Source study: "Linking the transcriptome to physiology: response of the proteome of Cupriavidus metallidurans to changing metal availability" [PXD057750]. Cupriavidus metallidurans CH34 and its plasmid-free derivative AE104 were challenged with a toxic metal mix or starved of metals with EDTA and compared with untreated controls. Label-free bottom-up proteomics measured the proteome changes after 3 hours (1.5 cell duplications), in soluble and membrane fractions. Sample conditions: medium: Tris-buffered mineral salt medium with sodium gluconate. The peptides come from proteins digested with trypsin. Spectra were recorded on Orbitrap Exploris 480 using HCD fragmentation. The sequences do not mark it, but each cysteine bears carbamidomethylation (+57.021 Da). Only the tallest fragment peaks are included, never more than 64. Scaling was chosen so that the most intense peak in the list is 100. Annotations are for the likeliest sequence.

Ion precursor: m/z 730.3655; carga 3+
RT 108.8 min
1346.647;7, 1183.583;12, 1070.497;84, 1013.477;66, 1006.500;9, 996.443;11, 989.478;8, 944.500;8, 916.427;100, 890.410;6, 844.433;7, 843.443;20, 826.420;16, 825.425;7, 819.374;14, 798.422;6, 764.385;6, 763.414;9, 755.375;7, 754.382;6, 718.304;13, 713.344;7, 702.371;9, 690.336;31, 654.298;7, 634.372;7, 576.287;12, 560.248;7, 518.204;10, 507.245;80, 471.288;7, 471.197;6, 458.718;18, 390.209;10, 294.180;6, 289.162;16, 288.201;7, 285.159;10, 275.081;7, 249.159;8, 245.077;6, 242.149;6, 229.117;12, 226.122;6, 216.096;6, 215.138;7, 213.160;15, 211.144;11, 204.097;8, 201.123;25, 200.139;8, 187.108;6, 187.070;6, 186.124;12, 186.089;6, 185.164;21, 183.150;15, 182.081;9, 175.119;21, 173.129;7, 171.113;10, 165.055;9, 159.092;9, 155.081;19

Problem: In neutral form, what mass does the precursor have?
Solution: The m/z less the proton mass (1.00728), all multiplied by 3, is 2188.075 Da.

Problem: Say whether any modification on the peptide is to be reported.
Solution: Nope.

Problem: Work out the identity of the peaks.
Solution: {"175.119": "y1", "289.162": "y2", "390.209": "y3", "576.287": "y4", "690.336": "y5", "819.374": "y6", "916.427": "y7", "458.718": "y7 2+", "1013.477": "y8", "507.245": "y8 2+", "1070.497": "y9", "1183.583": "y10", "1346.647": "y11", "213.160": "b2", "843.443": "b8", "1006.500": "b9", "996.443": "y8-NH3", "754.382": "b7-H2O", "755.375": "b7-NH3", "825.425": "b8-H2O", "826.420": "b8-NH3", "989.478": "b9-NH3", "185.164": "a2", "155.081": "GP internal", "171.113": "IG internal", "216.096": "NT internal", "275.081": "CN internal", "159.092": "imm. W"}

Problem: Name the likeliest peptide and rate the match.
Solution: LVLCNTAAYIGPPENWTNR (0.99)

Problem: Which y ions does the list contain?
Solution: y1, y2, y3, y4, y5, y6, y7, y8, y9, y10 and y11.

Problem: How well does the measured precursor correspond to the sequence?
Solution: We calculate m/z 730.3651, so the error is +0.5 ppm.

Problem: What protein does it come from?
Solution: 3-oxoadipate enol-lactonase (catD2, Q1LE88), residues 115 to 133.